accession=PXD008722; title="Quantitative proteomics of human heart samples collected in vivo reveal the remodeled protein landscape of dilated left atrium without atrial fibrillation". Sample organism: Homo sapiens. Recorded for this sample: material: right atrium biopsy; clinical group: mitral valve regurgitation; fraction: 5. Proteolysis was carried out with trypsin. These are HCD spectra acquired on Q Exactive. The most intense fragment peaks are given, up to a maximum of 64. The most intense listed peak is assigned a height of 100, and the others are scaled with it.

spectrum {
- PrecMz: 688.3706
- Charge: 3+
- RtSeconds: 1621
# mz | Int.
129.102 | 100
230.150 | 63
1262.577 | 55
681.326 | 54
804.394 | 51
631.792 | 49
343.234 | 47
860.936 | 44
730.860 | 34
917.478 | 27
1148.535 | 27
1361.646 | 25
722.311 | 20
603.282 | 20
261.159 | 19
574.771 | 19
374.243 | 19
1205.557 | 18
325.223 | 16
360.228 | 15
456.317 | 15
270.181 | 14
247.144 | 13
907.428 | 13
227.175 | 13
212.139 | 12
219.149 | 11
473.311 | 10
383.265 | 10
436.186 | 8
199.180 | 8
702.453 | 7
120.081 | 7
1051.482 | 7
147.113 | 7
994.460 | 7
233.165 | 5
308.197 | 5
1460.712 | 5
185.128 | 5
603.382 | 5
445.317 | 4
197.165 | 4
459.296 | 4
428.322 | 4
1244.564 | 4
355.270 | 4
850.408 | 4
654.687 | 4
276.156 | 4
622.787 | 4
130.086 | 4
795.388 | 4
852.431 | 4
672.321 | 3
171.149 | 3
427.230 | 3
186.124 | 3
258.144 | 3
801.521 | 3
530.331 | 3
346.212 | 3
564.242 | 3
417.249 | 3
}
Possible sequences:
#1 TKIIFVVGGPGSGKGTQC[Carbamidomethyl]EK (99%)
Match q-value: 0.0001
Protein: Adenylate kinase isoenzyme 1 (AK1, P00568)
Organism: Homo sapiens
Order not fixed by the main ion series: G15-T16
Identified fragments:
120.081	imm F
129.102	y1-H2O
130.086	y1-NH3
147.113	y1
186.124	internal GK
199.180	internal II-CO
212.139	b2-H2O
219.149	internal FV-CO
227.175	internal II
230.150	b2
233.165	internal IF-CO
247.144	internal FV
258.144	y2-H2O
261.159	internal IF
276.156	y2
325.223	b3-H2O
343.234	b3
346.212	internal FVV
355.270	internal KII
360.228	internal IFV
374.243	internal IIF
427.230	internal PGSGK
428.322	a4
436.186	y3
456.317	b4
459.296	internal IFVV
473.311	internal IIFV
564.242	y4
574.771	y11++
603.282	y12++
603.382	b5
622.787	y13-H2O++
631.792	y13++
654.687	y19+++
672.321	y14-H2O++
681.326	y14++
702.453	b6
722.311	y6
730.860	y15++
795.388	y16-H2O++
801.521	b7
804.394	y16++
850.408	y7
852.431	y17-NH3++
860.936	y17++
907.428	y8
917.478	y18++
994.460	y9
1051.482	y10
1148.535	y11
1205.557	y12
1244.564	y13-H2O
1262.577	y13
1361.646	y14
1460.712	y15